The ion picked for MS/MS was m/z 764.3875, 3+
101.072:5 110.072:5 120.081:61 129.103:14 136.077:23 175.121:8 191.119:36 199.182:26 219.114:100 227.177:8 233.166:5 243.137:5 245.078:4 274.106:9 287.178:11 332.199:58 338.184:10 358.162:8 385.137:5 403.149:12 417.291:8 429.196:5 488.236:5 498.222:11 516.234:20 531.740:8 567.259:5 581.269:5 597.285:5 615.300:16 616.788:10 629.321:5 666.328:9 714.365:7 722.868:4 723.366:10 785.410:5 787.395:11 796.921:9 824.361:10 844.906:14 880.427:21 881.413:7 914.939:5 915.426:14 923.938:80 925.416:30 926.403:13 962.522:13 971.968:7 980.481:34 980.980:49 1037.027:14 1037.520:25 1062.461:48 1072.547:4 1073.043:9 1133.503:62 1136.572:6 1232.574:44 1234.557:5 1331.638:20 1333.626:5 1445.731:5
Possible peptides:
* FALISADELVVAHTNENEYR (near certain)
Modifications: none
Elemental formula: C101H155N27O34
Calculated mass: 2290.1230 Da
Error: +7.7 ppm
Matched intensity: 83%
Cleavages seen: 17 of 19
Organism: Acididesulfobacillus acetoxydans
Residues the ladder does not order: N15-E16, N17-E18
Labelled peaks: H immonium 110.072; F immonium 120.081; Y immonium 136.077; y1 175.121; a2 191.119; int LI-CO 199.182; b2 219.114; int LI 227.177; int EL 243.137; int DE 245.078; int SAD 274.106; b3 332.199; y2 338.184; int DEL 358.162; int SADE 403.149; y8 2+ 531.740; y9 2+ 567.259; y4 581.269; y10 2+ 616.788; y11 2+ 666.328; y12-NH3 2+ 714.365; y12 2+ 722.868; y13 2+ 787.395; y6 824.361; y14 2+ 844.906; y15 2+ 880.427; y16-H2O 2+ 914.939; y16-NH3 2+ 915.426; y16 2+ 923.938; y7 925.416; y17-NH3 2+ 971.968; y17 2+ 980.481; y17 2+ isotope 980.980; y18 2+ 1037.027; y18 2+ isotope 1037.520; y8 1062.461; y19 2+ 1072.547; y19 2+ isotope 1073.043; y9 1133.503; y10 1232.574; y11 1331.638

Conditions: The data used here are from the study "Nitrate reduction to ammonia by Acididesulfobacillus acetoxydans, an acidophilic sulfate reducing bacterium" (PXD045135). The sample under study is from Acididesulfobacillus acetoxydans. Conditions of this sample: strain: DSM 29876; material: cells; medium: anoxic basal medium with glycerol and yeast extract; time: mid-exponential phase; treatment: nitrate as electron acceptor (20 mM nitrate). The proteins underwent trypsin digestion. Recorded with HCD fragmentation (instrument: Orbitrap Exploris 480).